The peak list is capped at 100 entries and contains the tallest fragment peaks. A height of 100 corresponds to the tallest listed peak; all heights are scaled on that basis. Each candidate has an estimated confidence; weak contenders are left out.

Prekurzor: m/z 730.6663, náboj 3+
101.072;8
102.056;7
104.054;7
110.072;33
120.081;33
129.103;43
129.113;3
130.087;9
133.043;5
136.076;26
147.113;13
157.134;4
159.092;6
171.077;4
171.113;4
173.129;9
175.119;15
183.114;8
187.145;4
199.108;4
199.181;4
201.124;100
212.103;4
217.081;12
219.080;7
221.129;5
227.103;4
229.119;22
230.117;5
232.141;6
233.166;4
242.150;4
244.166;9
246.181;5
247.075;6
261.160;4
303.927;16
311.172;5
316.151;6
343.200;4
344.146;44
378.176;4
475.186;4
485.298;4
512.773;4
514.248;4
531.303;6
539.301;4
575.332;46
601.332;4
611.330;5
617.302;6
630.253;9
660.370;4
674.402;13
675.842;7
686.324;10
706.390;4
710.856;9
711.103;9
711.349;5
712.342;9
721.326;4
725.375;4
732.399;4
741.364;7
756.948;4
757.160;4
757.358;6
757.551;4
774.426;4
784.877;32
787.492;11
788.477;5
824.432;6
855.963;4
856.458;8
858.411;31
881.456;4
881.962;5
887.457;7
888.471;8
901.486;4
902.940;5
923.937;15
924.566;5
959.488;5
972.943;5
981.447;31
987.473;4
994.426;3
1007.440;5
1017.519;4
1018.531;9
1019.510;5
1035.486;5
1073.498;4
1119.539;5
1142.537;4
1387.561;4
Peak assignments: 175.12 = y1 +R | 232.14 = y2 +G | 575.33 = y5 +PFV | 674.40 = y6 +V | 787.49 = y7 +L | 531.30 = y9++ +HH | 675.84 = y11++ +C[+57.0215]E | 741.36 = y12++ +M | 784.88 = y13++ +S | 858.41 = y14++ +F | 923.94 = y15++ +M | 981.45 = y16++ +D | 229.12 = b2 +DI | 344.15 = b3 +D | 475.19 = b4 +M | 972.94 = y16-NH3++ | 201.12 = a2 | 316.15 = a3 | 219.08 = internal SM | 247.08 = internal DM | 102.06 = immonium E | 104.05 = immonium M | 110.07 = immonium H | 120.08 = immonium F | 129.11 = immonium R | 133.04 = immonium C(cam)
Matches:
1. DIDMFSMC[+57.0215]EHHLVPFVGR (fairly confident, 90%)
Molecular formula: C96H144N26O27S3
Calculated mass: 2188.9856 Da
Cleavages seen: 12 of 17
Order not fixed by the main ion series: D1-I2, C8-E9, P14-V16

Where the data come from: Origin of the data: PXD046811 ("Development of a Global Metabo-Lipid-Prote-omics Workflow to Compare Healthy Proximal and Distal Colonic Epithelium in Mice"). Sample organism: Mus musculus. Conditions of this sample: genotype: wild type; health: healthy. The protease here was trypsin. Run on Q Exactive HF-X, fragmented with HCD.